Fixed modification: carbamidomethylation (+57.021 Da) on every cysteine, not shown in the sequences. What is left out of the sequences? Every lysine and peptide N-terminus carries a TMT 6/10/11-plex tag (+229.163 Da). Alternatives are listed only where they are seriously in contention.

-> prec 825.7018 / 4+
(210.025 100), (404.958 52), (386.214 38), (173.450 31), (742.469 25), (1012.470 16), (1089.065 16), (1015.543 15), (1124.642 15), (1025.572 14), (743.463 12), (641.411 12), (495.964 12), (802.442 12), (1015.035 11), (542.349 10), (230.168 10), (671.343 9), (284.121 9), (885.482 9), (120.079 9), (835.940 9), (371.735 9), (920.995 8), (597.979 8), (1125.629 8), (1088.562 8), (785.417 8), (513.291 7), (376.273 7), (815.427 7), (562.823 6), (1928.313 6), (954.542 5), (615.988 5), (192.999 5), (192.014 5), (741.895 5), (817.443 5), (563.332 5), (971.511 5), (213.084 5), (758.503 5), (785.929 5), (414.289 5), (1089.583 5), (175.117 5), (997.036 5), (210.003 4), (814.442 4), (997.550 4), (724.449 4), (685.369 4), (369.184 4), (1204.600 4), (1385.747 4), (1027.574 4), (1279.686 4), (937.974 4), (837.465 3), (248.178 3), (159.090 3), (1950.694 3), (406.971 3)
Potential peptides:
* ALQVTPDAVFSTAVTSLKPEDGLDPNR, 99%
Modifications: only the fixed ones
Formula: C140[13C]8H241N35[15N]2O47
Monoisotopic mass: 3298.7815 Da
Matched intensity: 44%
Backbone bonds with an ion: 19 of 26
Neutral mass: 3298.778 Da
Peaks accounted for:
(210.025 100) none, (404.958 52) none, (386.214 38) y3, (173.450 31) none, (742.469 25) b5, (1012.470 16) y9, (1089.065 16) y18(2+) 13C, (1015.543 15) y17(2+) 13C, (1124.642 15) b9, (1025.572 14) b8, (743.463 12) none, (641.411 12) b4, (495.964 12) none, (802.442 12) none, (1015.035 11) y17(2+), (542.349 10) b3, (230.168 10) cleaved tag, (671.343 9) y6, (284.121 9) internal-PDA, (885.482 9) y14(2+), (120.079 9) immonium F, (835.940 9) y13(2+), (371.735 9) none, (920.995 8) y15(2+), (597.979 8) none, (1125.629 8) none, (1088.562 8) y18(2+), (785.417 8) y12(2+), (513.291 7) none, (376.273 7) none, (815.427 7) none, (562.823 6) none, (1928.313 6) none, (954.542 5) b7, (615.988 5) none, (192.999 5) none, (192.014 5) none, (741.895 5) y11(2+), (817.443 5) none, (563.332 5) none, (971.511 5) y16(2+), (213.084 5) none, (758.503 5) none, (785.929 5) none, (414.289 5) b2, (1089.583 5) none, (175.117 5) y1, (997.036 5) none, (210.003 4) none, (814.442 4) none, (997.550 4) none, (724.449 4) b5-H2O, (685.369 4) y10(2+), (369.184 4) y3-NH3, (1204.600 4) none, (1385.747 4) none, (1027.574 4) none, (1279.686 4) y22(2+), (937.974 4) none, (837.465 3) none, (248.178 3) none, (159.090 3) none, (1950.694 3) none, (406.971 3) none

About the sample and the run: Organism of origin: Arabidopsis thaliana. Sample conditions: material: seedling. Digestion was done with trypsin. The peptide ions were fragmented by HCD; the mass spectrometer was Q Exactive.